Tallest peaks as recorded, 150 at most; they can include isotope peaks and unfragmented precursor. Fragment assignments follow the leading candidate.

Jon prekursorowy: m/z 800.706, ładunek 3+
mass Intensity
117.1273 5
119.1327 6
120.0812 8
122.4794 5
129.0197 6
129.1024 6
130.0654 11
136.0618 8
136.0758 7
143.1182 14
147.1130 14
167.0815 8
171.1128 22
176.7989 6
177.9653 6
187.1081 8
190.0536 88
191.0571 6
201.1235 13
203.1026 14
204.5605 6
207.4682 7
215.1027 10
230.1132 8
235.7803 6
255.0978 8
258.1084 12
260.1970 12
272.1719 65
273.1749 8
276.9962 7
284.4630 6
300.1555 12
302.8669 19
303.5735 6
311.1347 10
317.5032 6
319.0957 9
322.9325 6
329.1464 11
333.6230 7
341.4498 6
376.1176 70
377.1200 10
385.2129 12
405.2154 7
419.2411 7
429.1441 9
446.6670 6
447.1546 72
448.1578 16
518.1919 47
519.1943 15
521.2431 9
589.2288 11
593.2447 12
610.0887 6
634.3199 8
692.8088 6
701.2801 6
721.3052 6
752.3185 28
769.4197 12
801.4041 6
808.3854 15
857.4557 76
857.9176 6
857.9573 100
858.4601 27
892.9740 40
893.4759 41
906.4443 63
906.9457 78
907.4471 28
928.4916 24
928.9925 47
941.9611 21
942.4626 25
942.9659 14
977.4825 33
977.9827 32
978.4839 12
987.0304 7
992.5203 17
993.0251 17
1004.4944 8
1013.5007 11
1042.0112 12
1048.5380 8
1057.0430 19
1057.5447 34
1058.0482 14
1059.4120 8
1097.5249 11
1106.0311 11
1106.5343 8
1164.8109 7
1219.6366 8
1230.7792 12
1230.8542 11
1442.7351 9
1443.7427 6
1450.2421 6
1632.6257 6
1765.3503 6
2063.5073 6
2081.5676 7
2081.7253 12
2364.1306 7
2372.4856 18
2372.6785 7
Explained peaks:
  272.17 y2 +PR
  593.24 y5 +PGS(ph)
  721.31 y7 +GA
  1004.49 y10 +LGL
  808.39 y16++
  857.92 y17++ +V
  906.44 y18++ +P
  941.96 y19++ +A
  977.48 y20++ +A
  1106.03 y23++ +EGA
  190.05 b1 +(ac)-M(ox)
  319.10 b2 +E
  376.12 b3 +G
  447.15 b4 +A
  518.19 b5 +A
  589.23 b6 +A
  857.46 y18-H3PO4++
  892.97 y19-H3PO4++
  928.49 y20-H3PO4++
  992.52 y22-H3PO4++
  1057.04 y23-H3PO4++
  1097.52 y23-NH3++
  255.10 b2-CH4SO
  429.14 b4-H2O
  143.12 VA-CO internal
  171.11 VA internal
  258.11 EGA internal
  329.15 EGAA internal
  191.06 b1 isotope
  273.17 y2 isotope
  377.12 b3 isotope
  448.16 b4 isotope
  519.19 b5 isotope
  857.96 y18-H3PO4++ isotope
  858.46 y18-H3PO4++ 2nd isotope
  893.48 y19-H3PO4++ isotope
  906.95 y18++ isotope
  907.45 y18++ 2nd isotope
  928.99 y20-H3PO4++ isotope
  942.46 y19++ isotope
  942.97 y19++ 2nd isotope
  977.98 y20++ isotope
  978.48 y20++ 2nd isotope
  993.03 y22-H3PO4++ isotope
  1057.54 y23-H3PO4++ isotope
  1058.05 y23-H3PO4++ 2nd isotope
  1106.53 y23++ isotope
Match: (ac)-M(ox)EGAAAPVAGDRPDLGLGAPGS(ph)PR, 99%
Mods: acetylation on the N-terminus, oxidation on M1 and phosphorylation on S22
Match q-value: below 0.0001
Residues the ladder does not order: A9-D14, L15-L17, G18-A19, P20-S22, P23-R24

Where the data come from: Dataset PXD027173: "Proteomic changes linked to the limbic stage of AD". Species sampled: Homo sapiens. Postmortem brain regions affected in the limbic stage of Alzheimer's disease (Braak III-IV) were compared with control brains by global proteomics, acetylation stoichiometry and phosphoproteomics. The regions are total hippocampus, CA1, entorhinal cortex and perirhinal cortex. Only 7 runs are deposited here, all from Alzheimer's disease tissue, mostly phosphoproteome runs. Proteins were digested with trypsin. Fragment spectra were generated by HCD and measured on Q Exactive HF.